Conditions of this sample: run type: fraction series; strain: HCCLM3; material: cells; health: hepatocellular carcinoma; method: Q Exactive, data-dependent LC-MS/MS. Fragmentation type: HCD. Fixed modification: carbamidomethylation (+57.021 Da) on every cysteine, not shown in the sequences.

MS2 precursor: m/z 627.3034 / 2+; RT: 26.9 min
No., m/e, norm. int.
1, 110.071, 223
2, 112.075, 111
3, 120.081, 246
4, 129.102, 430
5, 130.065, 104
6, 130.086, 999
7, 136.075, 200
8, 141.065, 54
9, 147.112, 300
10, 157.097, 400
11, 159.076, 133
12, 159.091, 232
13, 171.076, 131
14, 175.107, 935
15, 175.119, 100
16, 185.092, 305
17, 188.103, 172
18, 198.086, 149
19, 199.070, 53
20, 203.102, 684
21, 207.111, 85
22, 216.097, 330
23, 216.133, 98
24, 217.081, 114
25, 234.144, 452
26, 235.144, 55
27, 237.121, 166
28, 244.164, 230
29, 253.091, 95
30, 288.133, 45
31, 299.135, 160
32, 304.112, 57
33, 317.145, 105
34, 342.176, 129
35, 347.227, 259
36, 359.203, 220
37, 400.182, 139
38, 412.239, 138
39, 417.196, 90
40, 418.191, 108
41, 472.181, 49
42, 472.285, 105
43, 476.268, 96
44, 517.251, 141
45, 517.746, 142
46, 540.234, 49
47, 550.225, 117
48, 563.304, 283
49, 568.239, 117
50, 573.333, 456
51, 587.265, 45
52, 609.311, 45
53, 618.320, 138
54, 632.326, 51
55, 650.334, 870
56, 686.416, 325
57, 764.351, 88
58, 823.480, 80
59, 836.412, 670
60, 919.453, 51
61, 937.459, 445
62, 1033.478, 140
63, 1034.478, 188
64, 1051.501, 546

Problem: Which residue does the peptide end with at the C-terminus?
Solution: K = lysine.

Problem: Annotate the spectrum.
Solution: y1 +K 147.112; y2 +S 234.144; y3 +L 347.227; y4 +E 476.268; y5 +S 563.304; y6 +S 650.334; y7 +W 836.412; y8 +T 937.459; y9 +N 1051.501; b2 +TT 203.102; b3 +N 317.145; b4 +T 418.191; y1-H2O 129.102; y1-NH3 130.086; y2-H2O 216.133; y6-H2O 632.326; y8-H2O 919.453; y9-NH3 1034.478; y9-H2O++ 517.251; y9-NH3++ 517.746; b2-H2O 185.092; b3-H2O 299.135; b4-H2O 400.182; a2 175.107; TN-CO internal 188.103; TN-H2O internal 198.086; SE-H2O internal 199.070; TN internal 216.097; SE internal 217.081; TW internal 288.133; SSE internal 304.112; SSEL internal 417.196; immonium W 159.091

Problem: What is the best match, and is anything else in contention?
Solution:
1) TTNTWSSELSK 99%